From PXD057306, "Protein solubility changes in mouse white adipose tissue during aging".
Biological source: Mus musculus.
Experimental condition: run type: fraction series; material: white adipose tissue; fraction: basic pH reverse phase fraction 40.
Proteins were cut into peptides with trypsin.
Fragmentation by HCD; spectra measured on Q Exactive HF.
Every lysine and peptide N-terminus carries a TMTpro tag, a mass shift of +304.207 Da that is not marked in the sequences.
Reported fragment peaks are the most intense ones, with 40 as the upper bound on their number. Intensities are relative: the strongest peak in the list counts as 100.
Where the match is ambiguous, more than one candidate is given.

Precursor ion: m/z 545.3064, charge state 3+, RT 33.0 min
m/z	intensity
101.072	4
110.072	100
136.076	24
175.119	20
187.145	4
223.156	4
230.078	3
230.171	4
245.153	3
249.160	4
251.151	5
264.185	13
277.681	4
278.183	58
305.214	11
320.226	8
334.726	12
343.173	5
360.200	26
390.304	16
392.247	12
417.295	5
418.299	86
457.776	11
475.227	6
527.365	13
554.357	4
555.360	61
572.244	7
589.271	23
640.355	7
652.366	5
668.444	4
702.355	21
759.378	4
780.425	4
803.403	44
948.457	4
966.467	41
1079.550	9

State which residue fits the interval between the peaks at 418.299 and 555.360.
Difference 137.061, in line with histidine (H) (residue mass 137.059).

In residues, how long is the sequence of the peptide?
Number of residues: 11.

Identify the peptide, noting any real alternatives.
IHLYTLNDNAR
Match probability: 99%

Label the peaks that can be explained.
110.072 is H immonium, 136.076 is Y immonium, 175.119 is y1, 223.156 is internal HL-28, 230.078 is internal ND, 251.151 is internal HL, 278.183 is b2(2+), 305.214 is intact tag, 334.726 is b3(2+), 343.173 is y3-17, 360.200 is y3, 390.304 is a1, 418.299 is b1, 457.776 is b5-18(2+), 475.227 is y4, 527.365 is a2, 555.360 is b2, 572.244 is y5-17, 589.271 is y5, 668.444 is b3, 702.355 is y6, 803.403 is y7, 948.457 is y8-18, 966.467 is y8, 1079.550 is y9

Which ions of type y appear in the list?
y1, y3, y4, y5, y6, y7, y8 and y9.

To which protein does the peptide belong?
Fibronectin (Fn1, P11276), residues 1971 to 1981.

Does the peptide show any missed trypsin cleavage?
No.

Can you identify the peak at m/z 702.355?
m/z 702.355 is due to y6, that is, the last 6 residues (LNDNAR), charge 1+.